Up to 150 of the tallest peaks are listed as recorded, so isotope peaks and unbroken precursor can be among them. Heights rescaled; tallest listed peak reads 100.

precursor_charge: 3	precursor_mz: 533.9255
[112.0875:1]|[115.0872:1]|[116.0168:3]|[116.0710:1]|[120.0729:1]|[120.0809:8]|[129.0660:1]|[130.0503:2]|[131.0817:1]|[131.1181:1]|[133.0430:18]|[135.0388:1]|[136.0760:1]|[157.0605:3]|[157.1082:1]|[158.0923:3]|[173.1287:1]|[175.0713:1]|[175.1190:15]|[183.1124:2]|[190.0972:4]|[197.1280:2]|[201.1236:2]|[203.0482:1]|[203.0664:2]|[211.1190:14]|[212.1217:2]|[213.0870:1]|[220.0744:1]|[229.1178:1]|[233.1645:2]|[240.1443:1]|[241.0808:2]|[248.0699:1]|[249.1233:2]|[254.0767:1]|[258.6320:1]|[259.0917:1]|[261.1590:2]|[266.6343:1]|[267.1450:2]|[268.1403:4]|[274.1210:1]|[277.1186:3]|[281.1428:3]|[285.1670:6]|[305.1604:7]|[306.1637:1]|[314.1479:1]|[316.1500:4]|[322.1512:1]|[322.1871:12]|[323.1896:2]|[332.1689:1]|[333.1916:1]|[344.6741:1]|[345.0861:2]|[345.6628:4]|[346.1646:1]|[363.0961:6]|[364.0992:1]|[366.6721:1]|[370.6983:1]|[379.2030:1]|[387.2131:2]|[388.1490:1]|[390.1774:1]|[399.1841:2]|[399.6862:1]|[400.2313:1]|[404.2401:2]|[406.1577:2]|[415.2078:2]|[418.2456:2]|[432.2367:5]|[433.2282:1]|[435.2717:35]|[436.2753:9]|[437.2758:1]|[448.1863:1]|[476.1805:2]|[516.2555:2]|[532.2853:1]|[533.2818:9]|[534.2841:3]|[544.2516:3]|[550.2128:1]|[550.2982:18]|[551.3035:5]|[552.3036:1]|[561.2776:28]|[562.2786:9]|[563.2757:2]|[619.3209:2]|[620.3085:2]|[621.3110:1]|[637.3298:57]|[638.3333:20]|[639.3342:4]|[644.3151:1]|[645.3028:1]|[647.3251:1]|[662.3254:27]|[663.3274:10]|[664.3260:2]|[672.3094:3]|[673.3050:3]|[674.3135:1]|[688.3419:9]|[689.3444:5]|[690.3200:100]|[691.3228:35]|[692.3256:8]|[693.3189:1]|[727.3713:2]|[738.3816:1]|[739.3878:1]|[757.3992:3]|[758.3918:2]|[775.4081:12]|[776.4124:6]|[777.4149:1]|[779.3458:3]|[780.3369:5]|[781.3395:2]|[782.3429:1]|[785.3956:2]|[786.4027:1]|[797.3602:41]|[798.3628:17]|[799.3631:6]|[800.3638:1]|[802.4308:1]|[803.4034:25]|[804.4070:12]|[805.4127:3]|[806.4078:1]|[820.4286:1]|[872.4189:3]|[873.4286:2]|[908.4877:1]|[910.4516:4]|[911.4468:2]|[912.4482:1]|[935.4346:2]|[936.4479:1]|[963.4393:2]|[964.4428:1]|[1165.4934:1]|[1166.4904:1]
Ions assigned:
175.1190  y1+
322.1871  y2+
435.2717  y3+
550.2982  y4+
637.3298  y5+
797.3602  y6+
399.1841  y6++
910.4516  y7+
129.0660  b1+
285.1670  b2+
432.2367  b3+
561.2776  b4+
281.1428  b4++
690.3200  b5+
345.6628  b5++
803.4034  b6+
963.4393  b7+
1165.4934  b9+
157.1082  y1-H2O+
158.0923  y1-NH3+
305.1604  y2-NH3+
418.2456  y3-NH3+
532.2853  y4-H2O+
619.3209  y5-H2O+
620.3085  y5-NH3+
779.3458  y6-H2O+
780.3369  y6-NH3+
390.1774  y6-H2O++
268.1403  b2-NH3+
415.2078  b3-NH3+
544.2516  b4-NH3+
672.3094  b5-H2O+
785.3956  b6-H2O+
404.2401  a3+
533.2818  a4+
662.3254  a5+
775.4081  a6+
935.4346  a7+
175.0713  int(SD-CO)
201.1236  int(DL-CO)
203.0664  int(SD)
220.0744  int(C(+57.02)S-CO)
229.1178  int(DL)
233.1645  int(LF-CO)
241.0808  int(EE-H2O)
248.0699  int(C(+57.02)S)
249.1233  int(FE-CO)
259.0917  int(EE)
261.1590  int(LF)
274.1210  int(LC(+57.02))
277.1186  int(FE)
316.1500  int(SDL)
345.0861  int(C(+57.02)SD-H2O)
363.0961  int(C(+57.02)SD)
388.1490  int(FEE-H2O)
406.1577  int(FEE)
476.1805  int(LC(+57.02)SD)
112.0875  imm(R-NH3)
120.0809  imm(F)
133.0430  imm(C(cam))
306.1637  y2-NH3+ isotope
323.1896  y2+ isotope
346.1646  b5++ isotope
364.0992  int(C(+57.02)SD) isotope
399.6862  y6++ isotope
436.2753  y3+ isotope
437.2758  y3+ 2nd isotope
534.2841  a4+ isotope
551.3035  y4+ isotope
552.3036  y4+ 2nd isotope
562.2786  b4+ isotope
621.3110  y5-NH3+ isotope
638.3333  y5+ isotope
639.3342  y5+ 2nd isotope
663.3274  a5+ isotope
664.3260  a5+ 2nd isotope
691.3228  b5+ isotope
692.3256  b5+ 2nd isotope
776.4124  a6+ isotope
777.4149  a6+ 2nd isotope
781.3395  y6-NH3+ isotope
782.3429  y6-NH3+ 2nd isotope
786.4027  b6-H2O+ isotope
798.3628  y6+ isotope
799.3631  y6+ 2nd isotope
800.3638  y6+ 3rd isotope
804.4070  b6+ isotope
805.4127  b6+ 2nd isotope
911.4468  y7+ isotope
912.4482  y7+ 2nd isotope
964.4428  b7+ isotope
Top hit: (+57.02)-ARFEELC(+57.02)SDLFR - 75% or other - 25%
Neutral mass: 1598.755 Da

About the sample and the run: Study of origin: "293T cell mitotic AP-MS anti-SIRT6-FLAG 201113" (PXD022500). Organism of origin: Homo sapiens. The digestion used trypsin. Mass spectrometer Q Exactive HF, fragmentation HCD.